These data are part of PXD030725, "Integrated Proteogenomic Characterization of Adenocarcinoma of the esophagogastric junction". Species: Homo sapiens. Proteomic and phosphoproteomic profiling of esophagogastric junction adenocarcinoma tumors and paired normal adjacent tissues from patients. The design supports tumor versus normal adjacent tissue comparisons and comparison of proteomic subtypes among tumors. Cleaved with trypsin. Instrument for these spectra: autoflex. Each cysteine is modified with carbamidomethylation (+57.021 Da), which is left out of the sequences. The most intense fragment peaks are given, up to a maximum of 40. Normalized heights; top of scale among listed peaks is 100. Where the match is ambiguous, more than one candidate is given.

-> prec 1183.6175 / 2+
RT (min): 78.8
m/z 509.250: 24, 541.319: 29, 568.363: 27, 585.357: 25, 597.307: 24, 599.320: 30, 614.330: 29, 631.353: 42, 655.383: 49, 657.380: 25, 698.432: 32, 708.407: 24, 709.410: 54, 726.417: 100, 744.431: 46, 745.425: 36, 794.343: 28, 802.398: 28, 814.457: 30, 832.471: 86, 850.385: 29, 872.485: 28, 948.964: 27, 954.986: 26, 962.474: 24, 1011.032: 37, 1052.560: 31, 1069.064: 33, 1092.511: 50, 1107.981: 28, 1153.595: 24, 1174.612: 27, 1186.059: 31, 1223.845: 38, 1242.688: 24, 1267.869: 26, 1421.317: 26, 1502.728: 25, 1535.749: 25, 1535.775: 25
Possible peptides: {"TIMIATISPADVNYGETLSTLR": "60%"}
Peak annotations: 1153.595 y(10); 1535.775 y(14); 1011.032 y(19)++; 631.353 b(6); 744.431 b(7) +I; 726.417 b(7)-H2O; 1174.612 parent-H2O++